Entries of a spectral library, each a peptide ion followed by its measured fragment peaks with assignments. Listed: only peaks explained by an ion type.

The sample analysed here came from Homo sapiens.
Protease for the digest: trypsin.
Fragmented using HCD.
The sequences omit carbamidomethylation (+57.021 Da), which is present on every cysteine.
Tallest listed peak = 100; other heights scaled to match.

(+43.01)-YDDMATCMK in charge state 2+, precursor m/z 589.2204
129.102; 13 [y1-H2O]
136.076; 100 [Imm-Y]
147.113; 13 [y1]
179.082; 76 [a1]
207.077; 23 [b1]
247.074; 5 [internal DM]
262.085; 10 [internal TC]
278.153; 16 [y2]
315.112; 7 [internal ATC-H2O]
322.103; 6 [b2]
333.123; 8 [internal ATC]
362.102; 5 [internal DDM]
433.139; 5 [internal DDMA]
437.130; 13 [b3]
438.183; 31 [y3]
539.232; 33 [y4]
592.260; 6 [y5-H2O]
610.269; 35 [y5]
741.310; 14 [y6]
856.337; 20 [y7]
953.360; 5 [y8-H2O]
971.364; 21 [y8]
Confidence: confident